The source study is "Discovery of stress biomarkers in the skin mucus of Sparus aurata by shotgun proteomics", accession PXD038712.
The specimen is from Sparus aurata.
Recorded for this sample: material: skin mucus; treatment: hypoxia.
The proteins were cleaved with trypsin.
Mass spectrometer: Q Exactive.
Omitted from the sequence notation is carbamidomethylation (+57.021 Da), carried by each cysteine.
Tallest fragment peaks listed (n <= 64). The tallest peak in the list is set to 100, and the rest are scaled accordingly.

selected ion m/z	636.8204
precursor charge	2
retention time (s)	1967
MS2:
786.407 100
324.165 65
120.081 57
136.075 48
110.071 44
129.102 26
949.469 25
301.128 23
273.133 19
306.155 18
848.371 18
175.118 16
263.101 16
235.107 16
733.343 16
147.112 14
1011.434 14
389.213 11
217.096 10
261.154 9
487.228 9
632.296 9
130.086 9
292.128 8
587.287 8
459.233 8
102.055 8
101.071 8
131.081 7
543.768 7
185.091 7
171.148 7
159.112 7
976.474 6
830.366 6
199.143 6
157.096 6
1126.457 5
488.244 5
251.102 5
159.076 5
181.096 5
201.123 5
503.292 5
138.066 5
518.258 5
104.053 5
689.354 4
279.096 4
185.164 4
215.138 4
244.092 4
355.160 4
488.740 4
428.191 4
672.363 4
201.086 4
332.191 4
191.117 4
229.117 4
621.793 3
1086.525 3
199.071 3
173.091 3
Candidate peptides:
  SVHYPGEAVGTR (0.99)
Formula: C55H85N17O18
Monoisotopic mass: 1271.6258 Da
Mass error: +0.3 ppm
Bonds covered: 6 of 11
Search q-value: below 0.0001
Protein match: glutamine--fructose-6-phosphate transaminase (isomerizing) (GFPT1, A0A671UJ77)
Location: 191-202
Order not shown by the fragments: S1-V2, G6-E7, A8-T11
Interpreted peaks: [(102.06, "immonium E"), (110.07, "immonium H"), (129.10, "internal VG-CO"), (131.08, "internal GT-CO"), (136.08, "immonium Y"), (157.10, "internal VG"), (159.08, "internal GT"), (159.11, "a2"), (173.09, "internal EA-CO"), (175.12, "y1"), (201.09, "internal EA"), (273.13, "internal HY-CO"), (301.13, "internal HY"), (306.16, "b3-H2O"), (324.17, "b3"), (355.16, "internal PGEA"), (459.23, "a4"), (487.23, "b4"), (503.29, "y5"), (543.77, "y10^2+"), (689.35, "y7"), (786.41, "y8"), (949.47, "y9"), (1086.53, "y10")]